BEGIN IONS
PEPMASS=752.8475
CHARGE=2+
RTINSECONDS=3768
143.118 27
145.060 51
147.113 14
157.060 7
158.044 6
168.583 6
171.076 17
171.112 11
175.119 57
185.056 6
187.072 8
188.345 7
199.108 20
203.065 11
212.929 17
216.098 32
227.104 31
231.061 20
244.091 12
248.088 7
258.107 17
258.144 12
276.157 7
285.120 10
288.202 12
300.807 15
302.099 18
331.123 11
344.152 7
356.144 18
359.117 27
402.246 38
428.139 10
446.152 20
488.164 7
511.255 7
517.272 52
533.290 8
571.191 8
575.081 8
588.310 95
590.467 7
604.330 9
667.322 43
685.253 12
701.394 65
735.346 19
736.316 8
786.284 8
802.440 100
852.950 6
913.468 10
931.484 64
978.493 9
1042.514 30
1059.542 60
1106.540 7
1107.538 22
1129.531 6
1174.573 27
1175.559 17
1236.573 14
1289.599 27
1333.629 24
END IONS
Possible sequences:
1. SGAN[Deamidated]DQETLADNIR (99%)
Mods: deamidation on N4; Elemental formula: C59H97N19O27; Theoretical neutral mass: 1503.6801 Da; Bond coverage: 12 of 13; Observed mass: 1503.680 Da
Fragment annotation:
mz,ion
145.060,b2
175.119,y1
187.072,int AN[Deamidated]
203.065,int N[Deamidated]D-CO
216.098,b3
231.061,int N[Deamidated]D
244.091,int DQ
258.107,int QE
288.202,y2
302.099,int AN[Deamidated]D
331.123,b4
359.117,int N[Deamidated]DQ
402.246,y3
428.139,b5-H2O
446.152,b5
488.164,int N[Deamidated]DQE
517.272,y4
588.310,y5
701.394,y6
786.284,b8-H2O
802.440,y7
913.468,y8-H2O
931.484,y8
1042.514,y9-NH3
1059.542,y9
1174.573,y10
1289.599,y11

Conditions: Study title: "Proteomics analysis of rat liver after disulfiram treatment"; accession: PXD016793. Species sampled: Rattus norvegicus. Recorded for this sample: strain: Sprague-Dawley; material: liver; treatment: none (standard diet alone); dose: 0 mg/kg body weight; medium: standard diet; time: 12 weeks. Enzyme used for proteolysis: trypsin. For these measurements the instrument was Q Exactive and fragmentation was done by HCD.